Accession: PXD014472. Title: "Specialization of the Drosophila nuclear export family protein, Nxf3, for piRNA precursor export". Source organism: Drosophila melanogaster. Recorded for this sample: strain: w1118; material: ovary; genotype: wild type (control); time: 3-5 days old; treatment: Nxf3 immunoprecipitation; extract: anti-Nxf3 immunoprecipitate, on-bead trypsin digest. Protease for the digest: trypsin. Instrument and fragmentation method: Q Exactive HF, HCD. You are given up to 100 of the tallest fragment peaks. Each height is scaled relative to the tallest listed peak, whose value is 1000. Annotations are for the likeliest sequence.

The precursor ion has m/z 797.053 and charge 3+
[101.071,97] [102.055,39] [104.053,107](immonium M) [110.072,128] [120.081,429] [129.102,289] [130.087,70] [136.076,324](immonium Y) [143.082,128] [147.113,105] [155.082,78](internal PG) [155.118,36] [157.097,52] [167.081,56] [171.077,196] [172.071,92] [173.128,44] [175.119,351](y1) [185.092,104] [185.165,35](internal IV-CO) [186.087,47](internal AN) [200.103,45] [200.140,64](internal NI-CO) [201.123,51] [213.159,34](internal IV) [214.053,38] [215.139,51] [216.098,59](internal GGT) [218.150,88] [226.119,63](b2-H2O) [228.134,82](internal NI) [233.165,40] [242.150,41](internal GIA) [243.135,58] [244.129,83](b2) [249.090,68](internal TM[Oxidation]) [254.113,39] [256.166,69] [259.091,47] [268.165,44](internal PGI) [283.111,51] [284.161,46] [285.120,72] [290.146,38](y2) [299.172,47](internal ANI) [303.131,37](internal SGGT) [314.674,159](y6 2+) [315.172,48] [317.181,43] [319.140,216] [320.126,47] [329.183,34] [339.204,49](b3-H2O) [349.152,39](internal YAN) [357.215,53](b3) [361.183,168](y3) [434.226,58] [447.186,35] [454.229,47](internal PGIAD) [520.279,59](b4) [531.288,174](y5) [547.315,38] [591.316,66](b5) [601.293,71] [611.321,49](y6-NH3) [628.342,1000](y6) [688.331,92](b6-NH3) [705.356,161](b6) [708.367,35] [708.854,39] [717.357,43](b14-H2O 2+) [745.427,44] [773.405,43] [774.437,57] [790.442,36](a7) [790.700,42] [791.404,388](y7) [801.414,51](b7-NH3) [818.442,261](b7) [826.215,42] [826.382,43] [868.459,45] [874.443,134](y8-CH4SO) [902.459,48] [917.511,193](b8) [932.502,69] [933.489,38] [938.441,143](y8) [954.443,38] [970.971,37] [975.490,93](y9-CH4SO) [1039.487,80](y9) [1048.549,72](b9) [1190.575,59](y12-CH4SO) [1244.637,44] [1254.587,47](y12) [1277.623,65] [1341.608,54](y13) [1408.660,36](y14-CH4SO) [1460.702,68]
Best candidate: KDLYANIVMSGGTTM[Oxidation]YPGIADR - 99%
Modified residues: oxidation on M15
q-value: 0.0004
Precursor neutral mass: 2388.137 Da
Residues the ladder does not order: K1-D2, G11-T13, G18-I19